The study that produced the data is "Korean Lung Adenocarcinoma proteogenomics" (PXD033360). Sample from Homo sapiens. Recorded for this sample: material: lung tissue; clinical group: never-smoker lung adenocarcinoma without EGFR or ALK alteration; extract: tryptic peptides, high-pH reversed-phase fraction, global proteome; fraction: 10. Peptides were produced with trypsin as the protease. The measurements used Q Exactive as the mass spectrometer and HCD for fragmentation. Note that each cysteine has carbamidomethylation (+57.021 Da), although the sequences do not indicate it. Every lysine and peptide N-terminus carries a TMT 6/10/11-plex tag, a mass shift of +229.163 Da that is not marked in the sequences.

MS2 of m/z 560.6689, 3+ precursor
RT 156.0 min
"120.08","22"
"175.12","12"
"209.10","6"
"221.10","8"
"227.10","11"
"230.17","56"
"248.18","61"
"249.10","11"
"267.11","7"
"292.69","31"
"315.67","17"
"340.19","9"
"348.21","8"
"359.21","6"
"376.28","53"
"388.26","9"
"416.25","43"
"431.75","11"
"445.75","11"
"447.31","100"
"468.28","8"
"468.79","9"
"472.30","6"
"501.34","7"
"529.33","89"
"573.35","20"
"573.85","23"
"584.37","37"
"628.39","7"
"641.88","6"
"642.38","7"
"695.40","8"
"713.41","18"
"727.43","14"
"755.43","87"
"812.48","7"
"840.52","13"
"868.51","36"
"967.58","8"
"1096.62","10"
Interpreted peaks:
y1 +K 376.28
y2 +A 447.31
y3 +H 584.37
y3++ 292.69
y4 +E 713.41
y5 +V 812.48
b1 +W 416.25
b2 +L 529.33
b4 +PE 755.43
b5 +L 868.51
b6 +V 967.58
b7 +E 1096.62
y4-H2O 695.40
y4-H2O++ 348.21
a1 388.26
a2 501.34
a4 727.43
a5 840.52
internal HA 209.10
internal PE 227.10
internal EH-H2O 249.10
internal EH 267.11
internal LPE 340.19
intact tag 230.17
Proposed peptides:
1. WLPELVEHAK, probability 99%
Modified residues: only the fixed ones | Matched intensity: 74% | From protein: Methylmalonate-semialdehyde/malonate-semialdehyde dehydrogenase [acylating], mitochondrial (ALDH6A1, Q02252) | Order not shown by the fragments: P3-E4